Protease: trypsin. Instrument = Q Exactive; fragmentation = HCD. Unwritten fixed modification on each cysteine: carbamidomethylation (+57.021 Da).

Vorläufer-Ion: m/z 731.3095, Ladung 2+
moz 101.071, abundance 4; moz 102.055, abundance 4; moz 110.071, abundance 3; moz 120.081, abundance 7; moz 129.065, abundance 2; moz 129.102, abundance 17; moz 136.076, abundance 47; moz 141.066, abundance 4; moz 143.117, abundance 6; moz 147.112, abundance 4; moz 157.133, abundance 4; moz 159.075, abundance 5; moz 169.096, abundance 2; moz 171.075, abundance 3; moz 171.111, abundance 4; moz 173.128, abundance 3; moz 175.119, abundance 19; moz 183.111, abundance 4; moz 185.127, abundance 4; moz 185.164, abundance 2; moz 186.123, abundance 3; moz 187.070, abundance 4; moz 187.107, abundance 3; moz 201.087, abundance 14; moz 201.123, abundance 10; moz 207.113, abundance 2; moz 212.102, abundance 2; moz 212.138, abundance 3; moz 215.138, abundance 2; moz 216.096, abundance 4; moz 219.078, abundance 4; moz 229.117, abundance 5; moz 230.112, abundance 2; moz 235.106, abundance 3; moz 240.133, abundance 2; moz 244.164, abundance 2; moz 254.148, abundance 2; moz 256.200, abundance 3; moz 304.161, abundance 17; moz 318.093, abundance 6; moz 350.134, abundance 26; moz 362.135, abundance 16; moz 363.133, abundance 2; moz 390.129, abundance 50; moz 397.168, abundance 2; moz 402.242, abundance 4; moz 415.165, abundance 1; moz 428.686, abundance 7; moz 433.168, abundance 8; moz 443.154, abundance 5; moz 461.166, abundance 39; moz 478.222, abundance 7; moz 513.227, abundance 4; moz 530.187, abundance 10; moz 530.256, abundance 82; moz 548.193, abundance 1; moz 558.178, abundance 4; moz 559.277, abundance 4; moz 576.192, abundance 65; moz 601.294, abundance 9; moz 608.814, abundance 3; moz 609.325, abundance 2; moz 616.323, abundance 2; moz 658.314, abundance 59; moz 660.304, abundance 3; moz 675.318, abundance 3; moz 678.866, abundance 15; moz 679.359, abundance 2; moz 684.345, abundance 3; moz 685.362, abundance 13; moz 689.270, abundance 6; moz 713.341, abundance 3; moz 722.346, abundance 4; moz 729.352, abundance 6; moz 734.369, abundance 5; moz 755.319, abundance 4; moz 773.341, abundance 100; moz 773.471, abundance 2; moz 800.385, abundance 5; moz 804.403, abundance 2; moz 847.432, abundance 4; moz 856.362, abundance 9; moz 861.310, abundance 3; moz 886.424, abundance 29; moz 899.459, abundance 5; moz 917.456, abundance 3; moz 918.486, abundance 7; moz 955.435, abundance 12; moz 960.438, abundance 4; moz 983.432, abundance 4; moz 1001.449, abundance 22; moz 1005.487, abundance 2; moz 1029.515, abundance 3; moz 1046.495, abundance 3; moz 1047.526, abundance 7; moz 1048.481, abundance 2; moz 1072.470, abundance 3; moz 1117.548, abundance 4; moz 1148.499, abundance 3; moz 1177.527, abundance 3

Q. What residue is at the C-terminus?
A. The residue is arginine (R).

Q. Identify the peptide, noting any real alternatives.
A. (pyro)-QDYADIDGAPEER [very high]

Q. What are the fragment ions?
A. 101.071 imm(Q); 102.055 imm(E); 129.065 internal GA; 136.076 imm(Y); 159.075 internal AD-CO; 169.096 internal AP; 175.119 y1; 187.070 internal AD; 201.123 internal DI-CO; 207.113 internal YA-CO; 229.117 internal DI; 235.106 internal YA; 304.161 y2; 350.134 internal DYA; 362.135 a3; 390.129 b3; 433.168 a4; 443.154 b4-H2O; 461.166 b4; 513.227 y4-NH3; 530.256 y4; 558.178 b5-H2O; 576.192 b5; 601.294 y5; 658.314 y6; 689.270 b6; 773.341 y7; 886.424 y8; 983.432 y9-H2O; 1001.449 y9

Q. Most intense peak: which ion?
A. m/z: 773.341 | Ion: y7 | Description: the last 7 residues (DGAPEER), charge 1+

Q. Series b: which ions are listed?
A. b3, b4, b5 and b6.

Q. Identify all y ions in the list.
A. y1, y2, y4, y5, y6, y7, y8 and y9.